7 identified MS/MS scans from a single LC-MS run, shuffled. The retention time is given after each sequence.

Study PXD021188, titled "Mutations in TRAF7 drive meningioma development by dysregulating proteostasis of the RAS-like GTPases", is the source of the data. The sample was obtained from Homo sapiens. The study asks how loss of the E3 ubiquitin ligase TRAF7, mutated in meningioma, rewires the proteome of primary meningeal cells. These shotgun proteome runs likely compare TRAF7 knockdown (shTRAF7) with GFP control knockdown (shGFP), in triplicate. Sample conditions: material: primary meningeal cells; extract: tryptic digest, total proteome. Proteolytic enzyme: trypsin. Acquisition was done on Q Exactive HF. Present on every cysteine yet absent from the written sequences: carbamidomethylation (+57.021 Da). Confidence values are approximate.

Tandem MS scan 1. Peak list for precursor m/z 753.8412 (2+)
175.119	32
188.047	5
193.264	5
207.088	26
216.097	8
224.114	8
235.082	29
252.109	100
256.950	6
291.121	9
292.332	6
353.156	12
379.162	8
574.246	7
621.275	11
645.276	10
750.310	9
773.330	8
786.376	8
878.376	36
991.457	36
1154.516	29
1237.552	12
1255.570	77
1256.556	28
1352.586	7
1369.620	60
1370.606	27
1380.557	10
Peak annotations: 175.119 is y1 | 621.275 is y5 | 750.310 is y6 | 878.376 is y7 | 991.457 is y8 | 1154.516 is y9 | 1255.570 is y10 | 1369.620 is y11 | 252.109 is b2 | 353.156 is b3 | 574.246 is b9 2+ | 1237.552 is y10-H2O | 1352.586 is y11-NH3 | 235.082 is b2-NH3 | 224.114 is a2 | 216.097 is int. NT | 379.162 is int. NTY
Candidates:
1. HNTYLQECTGQR | 99%
RT (min): 43.2

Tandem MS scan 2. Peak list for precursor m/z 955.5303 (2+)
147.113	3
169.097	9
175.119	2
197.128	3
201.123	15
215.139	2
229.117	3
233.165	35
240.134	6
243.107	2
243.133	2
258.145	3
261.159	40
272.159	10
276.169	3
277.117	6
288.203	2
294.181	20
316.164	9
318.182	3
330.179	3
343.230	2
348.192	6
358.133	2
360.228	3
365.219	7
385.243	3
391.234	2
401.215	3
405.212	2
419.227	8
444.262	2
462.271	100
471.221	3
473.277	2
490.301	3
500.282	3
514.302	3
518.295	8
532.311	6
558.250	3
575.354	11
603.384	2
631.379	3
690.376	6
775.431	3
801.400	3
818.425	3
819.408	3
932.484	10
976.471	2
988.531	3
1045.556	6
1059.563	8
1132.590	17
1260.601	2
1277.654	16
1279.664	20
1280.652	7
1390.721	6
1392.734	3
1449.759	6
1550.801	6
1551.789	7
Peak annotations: 147.113 is y1 | 294.181 is y2 | 365.219 is y3 | 462.271 is y4 | 575.354 is y5 | 690.376 is y6 | 818.425 is y7 | 932.484 is y8 | 1045.556 is y9 | 1132.590 is y10 | 1279.664 is y11 | 1392.734 is y12 | 1449.759 is y13 | 1550.801 is y14 | 261.159 is b2 | 360.228 is b3 | 518.295 is b5 | 631.379 is b6 | 276.169 is y2-H2O | 348.192 is y3-NH3 | 444.262 is y4-H2O | 801.400 is y7-NH3 | 500.282 is b5-H2O | 233.165 is a2 | 490.301 is a5 | 603.384 is a6 | 169.097 is int. PA | 201.123 is int. VT | 229.117 is int. DI | 240.134 is int. VTG-H2O | 243.107 is int. NQ | 258.145 is int. VTG | 272.159 is int. TGL | 316.164 is int. PAF | 318.182 is int. GLF | 358.133 is int. NQD | 405.212 is int. FVTG | 419.227 is int. TGLF | 471.221 is int. LNQD
Candidates:
1. LFVTGLFSLNQDIPAFK | 99%
RT (min): 135.9

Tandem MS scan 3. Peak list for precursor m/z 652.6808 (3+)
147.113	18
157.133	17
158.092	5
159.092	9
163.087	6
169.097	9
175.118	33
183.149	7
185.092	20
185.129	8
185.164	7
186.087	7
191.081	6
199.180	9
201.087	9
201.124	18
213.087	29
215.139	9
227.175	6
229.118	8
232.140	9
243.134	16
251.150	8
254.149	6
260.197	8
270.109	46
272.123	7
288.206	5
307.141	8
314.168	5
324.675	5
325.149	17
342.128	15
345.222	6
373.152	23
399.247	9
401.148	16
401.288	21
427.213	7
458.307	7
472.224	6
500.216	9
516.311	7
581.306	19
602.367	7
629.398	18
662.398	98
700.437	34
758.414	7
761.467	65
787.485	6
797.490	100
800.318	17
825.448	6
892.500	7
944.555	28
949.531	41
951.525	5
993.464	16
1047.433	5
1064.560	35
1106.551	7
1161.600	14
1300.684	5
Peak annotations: 175.118 is y1 | 288.206 is y2 | 401.288 is y3 | 516.311 is y4 | 629.398 is y5 | 700.437 is y6 | 797.490 is y7 | 399.247 is y7 2+ | 944.555 is y8 | 185.129 is b2 | 800.318 is b7 | 158.092 is y1-NH3 | 157.133 is a2 | 342.128 is int. PED
Candidates:
1. AINCPEDIVFPALDILR | 99%
RT (min): 136.8

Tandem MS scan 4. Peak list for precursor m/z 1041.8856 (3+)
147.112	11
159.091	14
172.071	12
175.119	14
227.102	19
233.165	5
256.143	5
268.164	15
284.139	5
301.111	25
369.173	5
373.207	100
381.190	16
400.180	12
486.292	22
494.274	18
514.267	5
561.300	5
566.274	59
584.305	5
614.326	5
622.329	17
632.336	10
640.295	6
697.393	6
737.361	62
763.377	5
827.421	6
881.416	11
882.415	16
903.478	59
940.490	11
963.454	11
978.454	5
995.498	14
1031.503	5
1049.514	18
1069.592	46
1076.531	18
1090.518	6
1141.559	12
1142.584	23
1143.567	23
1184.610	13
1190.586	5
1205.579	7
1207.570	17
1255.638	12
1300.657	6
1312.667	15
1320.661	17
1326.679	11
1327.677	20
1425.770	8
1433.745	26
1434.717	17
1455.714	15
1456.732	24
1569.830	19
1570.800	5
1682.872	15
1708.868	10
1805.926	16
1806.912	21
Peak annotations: 147.112 is y1 | 373.207 is y3 | 486.292 is y4 | 1069.592 is y9 | 1184.610 is y10 | 1312.667 is y11 | 1425.770 is y12 | 1708.868 is y14 | 1805.926 is y15 | 903.478 is y15 2+ | 561.300 is b5 | 632.336 is b6 | 763.377 is b7 | 978.454 is b9 | 1049.514 is b10 | 1205.579 is b12 | 584.305 is y10-NH3 2+ | 268.164 is b3-H2O | 614.326 is b6-H2O | 1031.503 is b10-H2O | 1300.657 is b13-H2O | 381.190 is int. PPW | 494.274 is int. LPPW | 622.329 is int. PPWLQ | 697.393 is int. PELMLL | 737.361 is int. PPWLQD | 159.091 is W immonium
Candidates:
1. ATLFQAMSQAVGLPPWLQDPELMLLPEK | 99%
RT (min): 150.0

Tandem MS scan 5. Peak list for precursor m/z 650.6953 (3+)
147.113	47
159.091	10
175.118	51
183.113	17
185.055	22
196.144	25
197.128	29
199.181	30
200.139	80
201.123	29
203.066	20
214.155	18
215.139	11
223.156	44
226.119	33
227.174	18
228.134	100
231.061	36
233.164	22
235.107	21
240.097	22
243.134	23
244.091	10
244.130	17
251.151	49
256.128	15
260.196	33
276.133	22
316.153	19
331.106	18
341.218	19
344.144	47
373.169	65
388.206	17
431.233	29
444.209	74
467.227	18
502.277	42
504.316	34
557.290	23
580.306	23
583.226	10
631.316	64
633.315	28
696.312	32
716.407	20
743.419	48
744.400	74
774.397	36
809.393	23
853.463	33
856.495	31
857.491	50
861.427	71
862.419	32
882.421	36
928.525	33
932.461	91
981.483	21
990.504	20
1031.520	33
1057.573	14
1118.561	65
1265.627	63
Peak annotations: 147.113 is y1 | 260.196 is y2 | 504.316 is y4 | 882.421 is y7 | 981.483 is y8 | 251.151 is b2 | 388.206 is b3 | 743.419 is b6 | 856.495 is b7 | 223.156 is a2
Candidates:
1. LHHILEILVSCMPFIK | 99%
RT (min): 128.4

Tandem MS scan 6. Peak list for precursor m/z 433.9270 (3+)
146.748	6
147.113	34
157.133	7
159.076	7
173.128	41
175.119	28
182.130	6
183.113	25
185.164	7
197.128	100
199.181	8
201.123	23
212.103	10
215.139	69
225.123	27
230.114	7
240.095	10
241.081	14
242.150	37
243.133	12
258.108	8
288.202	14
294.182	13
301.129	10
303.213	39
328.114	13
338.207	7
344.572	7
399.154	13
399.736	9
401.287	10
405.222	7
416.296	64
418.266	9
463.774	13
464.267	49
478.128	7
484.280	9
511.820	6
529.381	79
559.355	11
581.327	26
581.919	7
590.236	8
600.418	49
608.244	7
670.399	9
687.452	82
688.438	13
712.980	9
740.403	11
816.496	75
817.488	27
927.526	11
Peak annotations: 147.113 is y1 | 303.213 is y2 | 416.296 is y3 | 529.381 is y4 | 600.418 is y5 | 687.452 is y6 | 816.496 is y7 | 243.133 is b2 | 484.280 is b4 | 927.526 is y8-NH3 | 463.774 is y8-H2O 2+ | 464.267 is y8-NH3 2+ | 225.123 is b2-H2O | 338.207 is b3-H2O | 215.139 is a2 | 159.076 is int. SA | 230.114 is int. QE-CO | 240.095 is int. QE-H2O | 242.150 is int. LQ | 258.108 is int. QE
Candidates:
1. ELLQESALIRK | 99%
RT (min): 76.0

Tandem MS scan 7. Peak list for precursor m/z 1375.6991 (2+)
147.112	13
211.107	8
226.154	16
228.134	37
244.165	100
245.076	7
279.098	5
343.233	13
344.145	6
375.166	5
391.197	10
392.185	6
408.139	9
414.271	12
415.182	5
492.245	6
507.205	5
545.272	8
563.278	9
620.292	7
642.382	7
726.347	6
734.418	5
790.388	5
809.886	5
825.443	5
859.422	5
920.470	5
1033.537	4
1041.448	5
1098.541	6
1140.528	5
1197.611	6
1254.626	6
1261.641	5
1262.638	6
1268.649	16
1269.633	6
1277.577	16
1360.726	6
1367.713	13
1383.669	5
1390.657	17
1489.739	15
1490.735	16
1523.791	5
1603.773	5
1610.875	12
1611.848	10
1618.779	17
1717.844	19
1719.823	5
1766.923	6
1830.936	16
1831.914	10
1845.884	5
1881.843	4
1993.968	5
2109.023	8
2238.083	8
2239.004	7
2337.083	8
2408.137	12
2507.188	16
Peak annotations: 147.112 is y1 | 244.165 is y2 | 343.233 is y3 | 414.271 is y4 | 642.382 is y6 | 920.470 is y8 | 1033.537 is y9 | 1360.726 is y12 | 1610.875 is y14 | 228.134 is b2 | 391.197 is b3 | 492.245 is b4 | 563.278 is b5 | 726.347 is b6 | 1041.448 is b9 | 1140.528 is b10 | 1277.577 is b11 | 1390.657 is b12 | 1489.739 is b13 | 1618.779 is b14 | 809.886 is b14 2+ | 1717.844 is b15 | 859.422 is b15 2+ | 1830.936 is b16 | 1993.968 is b17 | 2109.023 is b18 | 2238.083 is b19 | 2337.083 is b20 | 2408.137 is b21 | 2507.188 is b22 | 226.154 is y2-H2O | 211.107 is b2-NH3 | 545.272 is b5-H2O | 245.076 is int. DE | 279.098 is int. YD | 344.145 is int. DEV | 408.139 is int. YDE | 415.182 is int. EEGV | 507.205 is int. YDEV | 1490.735 is b13 13C
Candidates:
1. VQYTAYEEGVHLVEVLYDEVAVPK | 99%
RT (min): 141.4